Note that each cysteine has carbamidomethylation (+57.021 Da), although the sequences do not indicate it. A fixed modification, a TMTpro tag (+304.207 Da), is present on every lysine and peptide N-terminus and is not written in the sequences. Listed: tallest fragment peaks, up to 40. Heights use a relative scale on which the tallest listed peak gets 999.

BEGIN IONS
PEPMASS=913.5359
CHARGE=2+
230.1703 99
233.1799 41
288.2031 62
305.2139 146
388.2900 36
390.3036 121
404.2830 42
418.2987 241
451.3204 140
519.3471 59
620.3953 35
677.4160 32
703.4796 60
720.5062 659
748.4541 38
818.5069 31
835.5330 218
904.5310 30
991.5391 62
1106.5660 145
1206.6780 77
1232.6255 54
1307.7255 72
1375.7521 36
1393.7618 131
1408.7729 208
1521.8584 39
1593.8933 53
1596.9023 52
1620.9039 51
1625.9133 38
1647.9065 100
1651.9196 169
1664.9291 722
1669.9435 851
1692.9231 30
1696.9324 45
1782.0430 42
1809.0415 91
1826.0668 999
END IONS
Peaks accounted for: 305.2139 cleaved tag, 390.3036 a1, 418.2987 b1, 451.3204 y1, 519.3471 b2, 620.3953 b3, 677.4160 b4, 703.4796 y3-NH3, 720.5062 y3, 748.4541 b5, 818.5069 y4-NH3, 835.5330 y4, 904.5310 precursor-H2O 2+, 991.5391 b7, 1106.5660 b8, 1206.6780 y8, 1307.7255 y9, 1375.7521 b10, 1408.7729 y10, 1826.0668 precursor
Rank 1: ITTGAQDDLRK, secure, 99%
Modifications: only the fixed ones
Formula: C66[13C]14H138N18[15N]4O25
Calculated monoisotopic mass: 1825.0555 Da
Mass error: +1.0 ppm
Matched intensity: 55%
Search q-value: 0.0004
Measured neutral mass: 1825.057 Da

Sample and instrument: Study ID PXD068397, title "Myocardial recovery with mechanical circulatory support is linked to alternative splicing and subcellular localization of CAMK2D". The biological source of the sample is Homo sapiens. Peptides were produced with trypsin as the protease. Instrument for these spectra: Q Exactive HF-X. Note that fragments of known charge are reported as if singly charged.